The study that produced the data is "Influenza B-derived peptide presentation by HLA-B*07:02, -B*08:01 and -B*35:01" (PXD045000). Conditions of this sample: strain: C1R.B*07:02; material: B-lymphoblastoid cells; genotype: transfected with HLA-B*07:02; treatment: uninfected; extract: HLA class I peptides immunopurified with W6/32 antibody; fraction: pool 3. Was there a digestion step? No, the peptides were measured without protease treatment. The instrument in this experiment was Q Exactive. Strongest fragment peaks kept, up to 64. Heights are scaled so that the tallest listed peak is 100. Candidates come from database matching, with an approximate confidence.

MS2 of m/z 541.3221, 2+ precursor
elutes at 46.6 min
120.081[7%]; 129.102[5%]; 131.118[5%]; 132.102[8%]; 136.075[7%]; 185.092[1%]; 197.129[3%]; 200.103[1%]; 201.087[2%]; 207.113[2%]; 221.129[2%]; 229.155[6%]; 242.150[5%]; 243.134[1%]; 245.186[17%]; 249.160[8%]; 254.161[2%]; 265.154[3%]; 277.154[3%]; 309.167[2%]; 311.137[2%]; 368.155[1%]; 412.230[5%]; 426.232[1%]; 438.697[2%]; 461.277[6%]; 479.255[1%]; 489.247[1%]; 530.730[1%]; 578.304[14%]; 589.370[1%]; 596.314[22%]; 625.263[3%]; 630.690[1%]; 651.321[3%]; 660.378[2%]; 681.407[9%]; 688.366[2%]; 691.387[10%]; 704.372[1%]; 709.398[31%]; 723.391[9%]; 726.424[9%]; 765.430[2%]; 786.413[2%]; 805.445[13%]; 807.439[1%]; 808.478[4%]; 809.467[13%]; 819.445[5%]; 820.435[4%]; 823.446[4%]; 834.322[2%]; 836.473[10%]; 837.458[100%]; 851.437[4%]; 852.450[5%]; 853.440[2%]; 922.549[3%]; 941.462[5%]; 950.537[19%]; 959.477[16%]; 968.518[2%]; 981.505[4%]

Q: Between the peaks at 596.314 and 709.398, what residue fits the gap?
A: Difference 113.084, in line with leucine or isoleucine (L/I) (residue mass 113.084).

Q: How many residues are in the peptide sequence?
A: A total of 10 residues.

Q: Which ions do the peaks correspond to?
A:
132.102,y1
245.186,y2
254.161,b2
412.230,b4
596.314,b6
709.398,b7
837.458,b8
950.537,b9
578.304,b6-H2O
691.387,b7-H2O
819.445,b8-H2O
820.435,b8-NH3
681.407,a7
809.467,a8
922.549,a9
185.092,int SP
242.150,int LQ
426.232,int PSLQ

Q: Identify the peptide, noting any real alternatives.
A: RPASPSLQLL [0.99]

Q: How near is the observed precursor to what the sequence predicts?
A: Expected m/z 541.3218; deviation +0.5 ppm.

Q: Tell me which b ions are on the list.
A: b2, b4, b6, b7, b8 and b9.

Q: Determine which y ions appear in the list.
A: y1 and y2.